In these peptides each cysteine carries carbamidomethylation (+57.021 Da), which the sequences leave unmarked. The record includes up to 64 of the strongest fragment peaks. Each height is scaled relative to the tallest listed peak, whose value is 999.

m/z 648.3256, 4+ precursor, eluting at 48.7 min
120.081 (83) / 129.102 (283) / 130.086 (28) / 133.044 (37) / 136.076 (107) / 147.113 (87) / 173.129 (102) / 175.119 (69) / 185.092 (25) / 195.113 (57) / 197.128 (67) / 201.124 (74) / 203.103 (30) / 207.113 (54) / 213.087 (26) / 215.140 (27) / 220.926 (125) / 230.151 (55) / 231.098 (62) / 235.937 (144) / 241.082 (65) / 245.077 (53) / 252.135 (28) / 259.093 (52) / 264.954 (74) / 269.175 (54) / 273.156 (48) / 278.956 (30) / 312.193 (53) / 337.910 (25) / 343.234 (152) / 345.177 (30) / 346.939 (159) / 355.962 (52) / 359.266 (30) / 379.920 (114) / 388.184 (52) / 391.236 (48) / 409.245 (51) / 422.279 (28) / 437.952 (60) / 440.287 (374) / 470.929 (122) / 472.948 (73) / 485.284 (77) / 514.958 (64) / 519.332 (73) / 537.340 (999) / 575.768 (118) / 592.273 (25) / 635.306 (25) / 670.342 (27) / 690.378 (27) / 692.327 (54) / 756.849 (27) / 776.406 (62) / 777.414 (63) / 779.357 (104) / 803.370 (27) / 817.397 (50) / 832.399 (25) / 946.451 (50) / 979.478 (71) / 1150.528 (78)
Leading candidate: TKDELTEEESLSGKDYLDPPPVK
Estimated probability: 90%
Elemental formula: C113H180N26O43 | Theoretical neutral mass: 2589.2698 Da | Backbone bonds with an ion: 8 of 22 | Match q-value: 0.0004
Ions assigned: 147.113: y1+, 343.234: y3+, 440.287: y4+, 537.340: y5+, 269.175: y5++, 230.151: b2+, 345.177: b3+, 817.397: b7+, 946.451: b8+, 129.102: y1-H2O+, 130.086: y1-NH3+, 422.279: y4-H2O+, 670.342: b6-H2O+, 273.156: int SGK, 388.184: int SGKD, 391.236: int PPPV, 136.076: Y immonium

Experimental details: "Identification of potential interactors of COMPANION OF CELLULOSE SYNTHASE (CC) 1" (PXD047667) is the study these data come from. Taxonomy: Arabidopsis thaliana. Immunoprecipitation-mass spectrometry to identify proteins interacting with COMPANION OF CELLULOSE SYNTHASE 1 (CC1), a cellulose synthase complex component that maintains cellulose synthesis under salt stress. GFP-CC1 expressed in the cc1cc2 double mutant was pulled down with anti-GFP beads, with the plasma membrane marker GFP-Lti6b as negative control. Sample details: material: seedlings; time: 10 days growth; medium: liquid half-strength Murashige and Skoog with 1% sucrose; extract: microsomal fraction, anti-GFP immunoprecipitation. For digestion, trypsin was used. Measured on Q Exactive HF (HCD).